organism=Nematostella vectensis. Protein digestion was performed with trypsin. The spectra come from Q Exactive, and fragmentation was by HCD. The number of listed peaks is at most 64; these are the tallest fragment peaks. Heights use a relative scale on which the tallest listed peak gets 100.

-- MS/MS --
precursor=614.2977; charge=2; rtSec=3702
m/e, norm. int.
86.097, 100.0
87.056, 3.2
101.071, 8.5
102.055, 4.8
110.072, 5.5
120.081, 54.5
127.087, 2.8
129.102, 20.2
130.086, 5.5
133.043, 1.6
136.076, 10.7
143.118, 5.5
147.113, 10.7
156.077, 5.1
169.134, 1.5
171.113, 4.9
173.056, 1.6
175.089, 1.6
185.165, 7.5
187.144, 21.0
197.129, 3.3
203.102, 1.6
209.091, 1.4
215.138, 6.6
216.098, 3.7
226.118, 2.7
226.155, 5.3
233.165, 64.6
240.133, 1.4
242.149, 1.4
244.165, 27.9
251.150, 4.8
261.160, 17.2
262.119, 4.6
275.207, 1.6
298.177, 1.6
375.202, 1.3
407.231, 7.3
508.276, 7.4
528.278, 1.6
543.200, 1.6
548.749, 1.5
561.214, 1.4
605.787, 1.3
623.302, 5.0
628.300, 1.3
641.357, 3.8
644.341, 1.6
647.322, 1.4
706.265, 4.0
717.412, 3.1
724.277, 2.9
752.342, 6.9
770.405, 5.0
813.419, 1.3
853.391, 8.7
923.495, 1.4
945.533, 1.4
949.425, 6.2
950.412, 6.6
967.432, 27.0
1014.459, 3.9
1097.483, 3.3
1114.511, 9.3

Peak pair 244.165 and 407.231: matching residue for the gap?
The peaks are 163.066 apart, matching tyrosine (Y) with residue mass 163.063.

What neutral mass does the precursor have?
Using (m/z − 1.00728) × 2, the mass is 1226.581 Da.

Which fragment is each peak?
| m/z | ion |
|---|---|
| 86.097 | Imm-L/I |
| 87.056 | Imm-N |
| 102.055 | Imm-E |
| 120.081 | Imm-F |
| 129.102 | y1-H2O |
| 130.086 | y1-NH3 |
| 136.076 | Imm-Y |
| 147.113 | y1 |
| 216.098 | internal-NT |
| 226.155 | y2-H2O |
| 233.165 | a2 |
| 244.165 | y2 |
| 261.160 | b2 |
| 262.119 | internal-FN |
| 375.202 | b3 |
| 407.231 | y3 |
| 508.276 | y4 |
| 548.749 | y9-H2O++ |
| 605.787 | p-NH3++ |
| 623.302 | y5 |
| 752.342 | y6 |
| 853.391 | y7 |
| 949.425 | y8-H2O |
| 950.412 | y8-NH3 |
| 967.432 | y8 |
| 1097.483 | y9-NH3 |
| 1114.511 | y9 |

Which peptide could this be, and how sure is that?
IFNTEDTYPK
Confidence: 99%

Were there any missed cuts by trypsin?
Missed sites: 0.

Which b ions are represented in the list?
b2 and b3.

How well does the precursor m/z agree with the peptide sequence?
m/z (calc) = 614.2982; error = -0.9 ppm.

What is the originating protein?
Uncharacterized protein (NEMVEDRAFT_v1g241557, A7RYG4), residues 553 to 562.